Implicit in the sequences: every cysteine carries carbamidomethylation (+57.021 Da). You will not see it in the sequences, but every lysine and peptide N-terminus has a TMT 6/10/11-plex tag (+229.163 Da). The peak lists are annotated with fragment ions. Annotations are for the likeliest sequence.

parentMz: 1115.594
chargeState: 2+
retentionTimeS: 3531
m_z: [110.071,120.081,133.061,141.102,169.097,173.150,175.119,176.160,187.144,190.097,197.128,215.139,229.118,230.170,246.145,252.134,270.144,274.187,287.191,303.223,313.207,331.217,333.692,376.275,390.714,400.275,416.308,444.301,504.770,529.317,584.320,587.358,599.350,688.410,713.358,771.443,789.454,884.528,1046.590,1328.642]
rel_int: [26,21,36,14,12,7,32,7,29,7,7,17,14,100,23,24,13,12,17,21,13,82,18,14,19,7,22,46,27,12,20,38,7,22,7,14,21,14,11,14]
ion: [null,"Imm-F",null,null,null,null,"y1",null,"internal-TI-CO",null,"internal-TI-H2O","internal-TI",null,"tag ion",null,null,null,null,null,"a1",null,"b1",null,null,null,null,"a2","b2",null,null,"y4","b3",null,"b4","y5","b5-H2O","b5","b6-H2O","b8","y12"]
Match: TLE[+14.0157]TTISGLTAGEEYVFR
Estimated confidence: strong, 90%
Other possibilities: nothing close
PTMs: methylation on E3
Bonds covered: 10 of 17
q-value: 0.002
Species: Mus musculus
Precursor neutral mass: 2229.173 Da

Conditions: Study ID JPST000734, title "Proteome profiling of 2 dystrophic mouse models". Sample from Mus musculus. Conditions of this sample: strain: C57BL/6 background; material: tibialis anterior muscle; health: mixed: healthy and Duchenne muscular dystrophy models; multiplexed genotypes: wild type, mdx, mdx52 (3 mice each); fraction: IEF fraction 56. Enzyme: trypsin. Instrument used: Q Exactive. Fragmentation used: HCD.